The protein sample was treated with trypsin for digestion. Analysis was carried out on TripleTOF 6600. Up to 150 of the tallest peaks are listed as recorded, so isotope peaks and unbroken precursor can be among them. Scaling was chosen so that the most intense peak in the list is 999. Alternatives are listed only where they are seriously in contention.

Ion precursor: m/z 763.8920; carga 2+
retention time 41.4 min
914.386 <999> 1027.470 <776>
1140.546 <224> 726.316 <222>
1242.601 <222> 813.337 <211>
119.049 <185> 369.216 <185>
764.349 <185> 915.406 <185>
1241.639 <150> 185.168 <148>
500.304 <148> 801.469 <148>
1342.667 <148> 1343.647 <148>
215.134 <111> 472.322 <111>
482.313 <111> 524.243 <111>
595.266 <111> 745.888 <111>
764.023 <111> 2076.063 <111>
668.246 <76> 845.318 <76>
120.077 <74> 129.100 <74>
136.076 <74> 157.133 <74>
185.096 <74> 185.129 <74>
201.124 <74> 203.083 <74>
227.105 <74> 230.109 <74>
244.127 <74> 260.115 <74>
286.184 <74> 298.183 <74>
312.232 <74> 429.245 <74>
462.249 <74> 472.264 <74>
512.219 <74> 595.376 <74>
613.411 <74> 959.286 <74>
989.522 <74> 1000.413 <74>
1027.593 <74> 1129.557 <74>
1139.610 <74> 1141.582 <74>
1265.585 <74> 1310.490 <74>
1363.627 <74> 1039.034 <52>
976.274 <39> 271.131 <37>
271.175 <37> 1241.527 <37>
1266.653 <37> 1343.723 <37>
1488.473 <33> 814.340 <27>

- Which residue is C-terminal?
  Lysine, symbol K.

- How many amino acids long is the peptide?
  Its length is 14 residues.

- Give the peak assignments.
  524.24 = y4, 595.27 = y5, 726.32 = y6, 813.34 = y7, 914.39 = y8, 1027.47 = y9, 1140.55 = y10, 1342.67 = y12, 185.13 = b2, 500.30 = b5, 801.47 = b8, 244.13 = y2-H2O, 369.22 = b4-H2O, 595.38 = b6-H2O, 157.13 = a2, 203.08 = int MA, 120.08 = imm. F, 814.34 = y7 iso1

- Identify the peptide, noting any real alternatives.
  ALTTLLTSMAFDDK, probability 99%